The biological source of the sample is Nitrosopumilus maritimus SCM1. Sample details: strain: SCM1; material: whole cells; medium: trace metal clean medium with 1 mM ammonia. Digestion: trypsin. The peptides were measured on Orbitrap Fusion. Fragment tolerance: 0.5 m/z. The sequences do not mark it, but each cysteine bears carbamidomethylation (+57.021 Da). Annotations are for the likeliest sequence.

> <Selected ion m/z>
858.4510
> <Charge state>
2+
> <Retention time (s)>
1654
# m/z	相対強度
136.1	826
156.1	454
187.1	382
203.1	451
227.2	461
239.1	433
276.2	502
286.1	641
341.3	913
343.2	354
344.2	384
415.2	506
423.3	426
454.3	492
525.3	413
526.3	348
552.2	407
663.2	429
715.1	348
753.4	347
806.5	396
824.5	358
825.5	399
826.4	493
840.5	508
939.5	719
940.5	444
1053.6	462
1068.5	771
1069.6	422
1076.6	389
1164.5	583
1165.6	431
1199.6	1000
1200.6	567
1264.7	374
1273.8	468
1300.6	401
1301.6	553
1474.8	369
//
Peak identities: 276.2 = y2 +EK | 423.3 = y3 +F | 1053.6 = y9 | 1474.8 = y12 +EEY | 826.4 = b6 | 343.2 = a3 | 136.1 = imm Y
Best candidate: IKEEYYGTPIVFEK
Match confidence: 90%
Modifications: none
Formula: C82H122N16O24
Monoisotopic mass: 1714.8818 Da
Mass error: +3.3 ppm
Share of listed intensity explained: 17%
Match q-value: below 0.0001
Neutral mass: 1714.887 Da
Residues the ladder does not order: I1-K2, E3-Y5, G7-V11, E13-K14